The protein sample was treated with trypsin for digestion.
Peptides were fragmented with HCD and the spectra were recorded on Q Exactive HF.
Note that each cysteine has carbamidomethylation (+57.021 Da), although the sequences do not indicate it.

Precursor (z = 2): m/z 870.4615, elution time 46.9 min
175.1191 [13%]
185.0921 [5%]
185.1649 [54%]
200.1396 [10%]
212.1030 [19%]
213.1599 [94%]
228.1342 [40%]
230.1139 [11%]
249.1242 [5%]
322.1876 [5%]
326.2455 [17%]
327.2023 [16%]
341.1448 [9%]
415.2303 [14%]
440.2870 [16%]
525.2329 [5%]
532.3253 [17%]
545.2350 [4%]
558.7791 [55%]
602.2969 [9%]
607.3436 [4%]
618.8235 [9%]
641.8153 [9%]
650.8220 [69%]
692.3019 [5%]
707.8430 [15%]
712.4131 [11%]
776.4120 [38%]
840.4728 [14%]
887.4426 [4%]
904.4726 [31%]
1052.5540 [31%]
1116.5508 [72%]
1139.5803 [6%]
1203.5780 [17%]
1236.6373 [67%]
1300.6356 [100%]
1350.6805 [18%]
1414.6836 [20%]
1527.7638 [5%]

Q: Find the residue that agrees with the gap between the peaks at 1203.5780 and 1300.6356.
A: The difference is 97.0576, which corresponds to proline (P), residue mass 97.0528.

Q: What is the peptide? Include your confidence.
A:
#1 IVINPSPDQPM(+15.99)PLFR | confident

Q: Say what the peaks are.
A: y1 at 175.1191, y2 at 322.1876, y4 at 532.3253, y6 at 776.4120, y7 at 904.4726, y9 at 1116.5508, y9++ at 558.7791, y10 at 1203.5780, y10++ at 602.2969, y11 at 1300.6356, y11++ at 650.8220, y12 at 1414.6836, y12++ at 707.8430, y13 at 1527.7638, b2 at 213.1599, b3 at 326.2455, b4 at 440.2870, y6-CH4SO at 712.4131, y7-CH4SO at 840.4728, y7-NH3 at 887.4426, y9-CH4SO at 1052.5540, y10-CH4SO at 1139.5803, y11-CH4SO at 1236.6373, y11-CH4SO++ at 618.8235, y11-H2O++ at 641.8153, y12-CH4SO at 1350.6805, b6-NH3 at 607.3436, a2 at 185.1649, internal PS at 185.0921, internal IN-CO at 200.1396, internal NP at 212.1030, internal IN at 228.1342, internal VIN at 327.2023, internal PDQ at 341.1448, internal PSPDQ at 525.2329

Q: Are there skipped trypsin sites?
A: None were missed.

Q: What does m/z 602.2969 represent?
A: Peak at m/z 602.2969, assigned y10++: the last 10 residues (SPDQPMPLFR), charge 2+.

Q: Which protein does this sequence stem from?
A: Slr0431 protein (slr0431, Q55113), residues 203 to 217.

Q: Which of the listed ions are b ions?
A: b2, b3 and b4.